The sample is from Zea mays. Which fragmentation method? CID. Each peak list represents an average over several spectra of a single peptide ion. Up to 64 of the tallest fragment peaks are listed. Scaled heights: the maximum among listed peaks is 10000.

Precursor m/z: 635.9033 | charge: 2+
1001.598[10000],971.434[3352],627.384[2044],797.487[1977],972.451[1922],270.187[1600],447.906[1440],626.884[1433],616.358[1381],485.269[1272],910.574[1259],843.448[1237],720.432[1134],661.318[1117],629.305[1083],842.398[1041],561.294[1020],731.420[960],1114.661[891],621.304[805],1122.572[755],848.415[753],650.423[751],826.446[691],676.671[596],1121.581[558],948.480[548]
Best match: LRPALVFLVSR
P(correct): 0.99
Modifications: none
Monoisotopic mass: 1269.7921 Da
Share of listed intensity explained: 49%
Marked peaks:
1001.598[10000] (y(9)),971.434[3352] (unassigned),627.384[2044] (prec-NH3²⁺),797.487[1977] (b(7)),972.451[1922] (unassigned),270.187[1600] (b(2)),447.906[1440] (unassigned),626.884[1433] (prec-H2O²⁺),616.358[1381] (unassigned),485.269[1272] (unassigned),910.574[1259] (b(8)),843.448[1237] (unassigned),720.432[1134] (y(6)),661.318[1117] (unassigned),629.305[1083] (unassigned),842.398[1041] (unassigned),561.294[1020] (unassigned),731.420[960] (unassigned),1114.661[891] (unassigned),621.304[805] (unassigned),1122.572[755] (unassigned),848.415[753] (unassigned),650.423[751] (b(6)),826.446[691] (unassigned),676.671[596] (unassigned),1121.581[558] (unassigned),948.480[548] (unassigned)